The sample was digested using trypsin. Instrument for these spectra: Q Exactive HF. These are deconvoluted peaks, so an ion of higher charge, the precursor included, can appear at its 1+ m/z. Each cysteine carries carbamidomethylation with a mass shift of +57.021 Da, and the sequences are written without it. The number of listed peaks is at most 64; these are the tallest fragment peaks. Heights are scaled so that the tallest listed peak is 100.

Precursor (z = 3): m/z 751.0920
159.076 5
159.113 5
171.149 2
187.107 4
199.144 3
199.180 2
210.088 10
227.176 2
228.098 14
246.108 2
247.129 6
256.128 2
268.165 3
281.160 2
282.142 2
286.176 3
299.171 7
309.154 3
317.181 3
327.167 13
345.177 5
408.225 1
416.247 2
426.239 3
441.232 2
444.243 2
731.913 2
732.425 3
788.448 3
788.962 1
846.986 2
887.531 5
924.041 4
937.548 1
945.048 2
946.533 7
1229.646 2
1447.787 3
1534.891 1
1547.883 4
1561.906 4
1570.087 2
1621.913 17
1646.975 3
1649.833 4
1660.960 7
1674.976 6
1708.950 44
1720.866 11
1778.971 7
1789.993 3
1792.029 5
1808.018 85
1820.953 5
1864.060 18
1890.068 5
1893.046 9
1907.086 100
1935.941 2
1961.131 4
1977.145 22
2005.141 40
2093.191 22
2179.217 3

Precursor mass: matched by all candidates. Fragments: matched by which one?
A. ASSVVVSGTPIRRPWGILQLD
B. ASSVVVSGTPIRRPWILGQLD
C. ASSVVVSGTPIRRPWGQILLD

ASSVVVSGTPIRRPWGQILLD (C).

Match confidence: 99%
Annotation: 247.129 [y2]; 732.425 [y12++]; 1621.913 [y14]; 1708.950 [y15]; 1808.018 [y16]; 1907.086 [y17]; 2093.191 [y19]; 159.076 [b2]; 246.108 [b3]; 345.177 [b4]; 444.243 [b5]; 1778.971 [b17]; 946.533 [b18++]; 2005.141 [b19]; 1547.883 [y13-NH3]; 1789.993 [y16-H2O]; 1890.068 [y17-NH3]; 945.048 [y17-H2O++]; 228.098 [b3-H2O]; 327.167 [b4-H2O]; 426.239 [b5-H2O]; 788.448 [b15-H2O++]; 317.181 [a4]; 1977.145 [a19]; 159.113 [internal SV-CO]; 171.149 [internal VV-CO]; 187.107 [internal SV]; 199.144 [internal VV]; 199.180 [internal IL-CO]; 227.176 [internal IL]; 256.128 [internal GTP]; 268.165 [internal SVV-H2O]; 286.176 [internal SVV]; 299.171 [internal GQI]